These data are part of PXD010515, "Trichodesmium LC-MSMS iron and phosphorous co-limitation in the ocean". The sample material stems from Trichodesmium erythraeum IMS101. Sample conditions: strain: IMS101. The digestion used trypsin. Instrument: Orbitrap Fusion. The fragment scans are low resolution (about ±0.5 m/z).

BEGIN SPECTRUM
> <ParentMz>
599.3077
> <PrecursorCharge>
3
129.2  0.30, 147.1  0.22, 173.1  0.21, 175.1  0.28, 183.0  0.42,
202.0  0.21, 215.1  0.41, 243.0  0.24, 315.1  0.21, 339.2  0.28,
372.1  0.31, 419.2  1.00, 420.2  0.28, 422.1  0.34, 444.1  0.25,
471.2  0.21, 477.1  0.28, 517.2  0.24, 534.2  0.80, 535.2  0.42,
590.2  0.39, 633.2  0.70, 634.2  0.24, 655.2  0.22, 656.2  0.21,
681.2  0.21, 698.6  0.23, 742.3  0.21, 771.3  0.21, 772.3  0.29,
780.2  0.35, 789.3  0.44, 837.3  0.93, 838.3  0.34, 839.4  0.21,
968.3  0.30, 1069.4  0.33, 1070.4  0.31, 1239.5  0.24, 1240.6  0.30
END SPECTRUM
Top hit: LEGEKGITMGFVDLMR
Chance of being right: 99%
Modified residues: none; Monoisotopic mass: 1794.9008 Da; Mass error: +0.2 ppm; Matched intensity: 51%; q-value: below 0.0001; Neutral mass: 1794.901 Da; Order not shown by the fragments: L1-E2, G3-K5, G6-I7, L14-M15
Interpreted peaks:
mz,ion
419.2,y3
837.3,y7
534.2,y4
633.2,y5
215.1,a2
780.2,y6
838.3,y7 M+1
1069.4,y9
968.3,y8
420.2,y3 M+1
175.1,y1
634.2,y5 M+1
243.0,b2
1239.5,y11
517.2,y4-NH3
471.2,b9-H2O++